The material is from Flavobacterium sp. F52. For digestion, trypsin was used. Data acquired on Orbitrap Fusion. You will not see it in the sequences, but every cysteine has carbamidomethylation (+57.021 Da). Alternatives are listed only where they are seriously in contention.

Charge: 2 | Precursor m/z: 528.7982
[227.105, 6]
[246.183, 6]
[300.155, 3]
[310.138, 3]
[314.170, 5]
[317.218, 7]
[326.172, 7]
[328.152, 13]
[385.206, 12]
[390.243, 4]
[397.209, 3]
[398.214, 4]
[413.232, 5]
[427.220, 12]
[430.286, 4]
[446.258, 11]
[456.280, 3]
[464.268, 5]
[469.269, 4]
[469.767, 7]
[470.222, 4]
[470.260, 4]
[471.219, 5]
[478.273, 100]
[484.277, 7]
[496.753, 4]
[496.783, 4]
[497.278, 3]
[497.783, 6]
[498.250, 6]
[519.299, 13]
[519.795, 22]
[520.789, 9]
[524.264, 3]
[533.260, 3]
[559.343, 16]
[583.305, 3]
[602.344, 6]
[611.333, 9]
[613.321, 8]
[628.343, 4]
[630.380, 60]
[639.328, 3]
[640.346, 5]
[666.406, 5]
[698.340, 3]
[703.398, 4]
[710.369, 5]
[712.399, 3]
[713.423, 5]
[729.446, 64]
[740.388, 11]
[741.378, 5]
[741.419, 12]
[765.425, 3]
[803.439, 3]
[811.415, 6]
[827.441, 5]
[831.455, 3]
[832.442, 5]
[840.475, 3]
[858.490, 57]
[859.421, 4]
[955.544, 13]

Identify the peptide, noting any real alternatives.
TPEVAIEAVK [99%]

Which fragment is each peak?
246.183 [y2], 300.155 [a3], 310.138 [b3-H2O], 314.170 [internal-AIE], 317.218 [y3], 326.172 [internal-PEV], 328.152 [b3], 385.206 [internal-AIEA], 397.209 [internal-PEVA], 427.220 [b4], 446.258 [y4], 469.269 [y9-H2O++], 469.767 [y9-NH3++], 470.260 [a5], 478.273 [y9++], 498.250 [b5], 519.795 [precursor-H2O++], 559.343 [y5], 611.333 [b6], 630.380 [y6], 639.328 [internal-PEVAIE], 729.446 [y7], 740.388 [b7], 811.415 [b8], 840.475 [y8-H2O], 858.490 [y8], 955.544 [y9]

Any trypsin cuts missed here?
None.

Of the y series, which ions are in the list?
y2, y3, y4, y5, y6, y7, y8 and y9.

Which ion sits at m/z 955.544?
At m/z 955.544 the ion is y9, which denotes the last 9 residues (PEVAIEAVK), charge 1+.

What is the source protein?
Aminotransferase (aspC, A0AAC9CWV9, Flavobacterium anhuiense), residues 45 to 54; the same sequence is also encoded elsewhere (other genes: 2).